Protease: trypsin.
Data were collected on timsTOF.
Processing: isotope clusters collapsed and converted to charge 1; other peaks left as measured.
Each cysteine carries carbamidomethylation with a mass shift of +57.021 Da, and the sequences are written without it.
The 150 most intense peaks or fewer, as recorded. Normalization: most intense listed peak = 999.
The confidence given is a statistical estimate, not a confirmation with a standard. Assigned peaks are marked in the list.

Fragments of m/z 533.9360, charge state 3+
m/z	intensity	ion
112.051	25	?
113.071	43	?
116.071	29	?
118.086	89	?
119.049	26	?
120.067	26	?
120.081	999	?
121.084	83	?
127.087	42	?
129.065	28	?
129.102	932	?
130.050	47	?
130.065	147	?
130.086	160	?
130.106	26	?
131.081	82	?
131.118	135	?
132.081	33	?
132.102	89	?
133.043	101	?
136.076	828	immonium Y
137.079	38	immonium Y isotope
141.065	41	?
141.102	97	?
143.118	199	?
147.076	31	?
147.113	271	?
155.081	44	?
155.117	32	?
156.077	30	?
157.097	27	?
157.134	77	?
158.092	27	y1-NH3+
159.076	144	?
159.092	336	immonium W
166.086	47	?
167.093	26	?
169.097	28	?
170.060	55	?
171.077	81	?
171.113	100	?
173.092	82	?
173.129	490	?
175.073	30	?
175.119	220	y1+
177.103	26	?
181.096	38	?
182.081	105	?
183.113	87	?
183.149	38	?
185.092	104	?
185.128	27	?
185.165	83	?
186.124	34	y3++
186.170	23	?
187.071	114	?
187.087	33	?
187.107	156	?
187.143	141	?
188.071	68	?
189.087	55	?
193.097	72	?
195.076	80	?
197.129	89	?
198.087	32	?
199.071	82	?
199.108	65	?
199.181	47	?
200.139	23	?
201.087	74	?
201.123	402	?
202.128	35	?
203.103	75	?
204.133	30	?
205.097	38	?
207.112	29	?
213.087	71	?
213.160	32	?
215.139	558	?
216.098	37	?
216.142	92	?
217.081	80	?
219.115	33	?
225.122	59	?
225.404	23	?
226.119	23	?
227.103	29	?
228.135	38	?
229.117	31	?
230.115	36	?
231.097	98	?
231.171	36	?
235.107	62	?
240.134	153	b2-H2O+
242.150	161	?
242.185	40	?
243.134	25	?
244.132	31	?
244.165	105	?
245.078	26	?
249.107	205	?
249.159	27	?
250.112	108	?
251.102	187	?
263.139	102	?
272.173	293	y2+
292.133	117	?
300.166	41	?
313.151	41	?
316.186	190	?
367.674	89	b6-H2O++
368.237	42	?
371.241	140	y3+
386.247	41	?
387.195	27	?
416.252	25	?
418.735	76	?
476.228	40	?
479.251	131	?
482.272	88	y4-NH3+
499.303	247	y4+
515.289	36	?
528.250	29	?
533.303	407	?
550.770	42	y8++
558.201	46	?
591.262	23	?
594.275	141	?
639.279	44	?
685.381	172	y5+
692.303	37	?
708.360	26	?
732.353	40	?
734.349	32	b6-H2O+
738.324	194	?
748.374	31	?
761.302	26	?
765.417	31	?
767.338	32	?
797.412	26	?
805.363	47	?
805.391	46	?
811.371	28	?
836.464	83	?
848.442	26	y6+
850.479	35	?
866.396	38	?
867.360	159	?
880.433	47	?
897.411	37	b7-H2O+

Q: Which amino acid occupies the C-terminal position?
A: Arginine, R.

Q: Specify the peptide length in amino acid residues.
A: 12 amino acid residues.

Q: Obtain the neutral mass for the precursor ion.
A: Neutral mass: 1598.786 Da; formula: (m/z − 1.00728) × 3.

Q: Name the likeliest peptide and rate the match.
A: EKIEHDYWQVPR (0.99)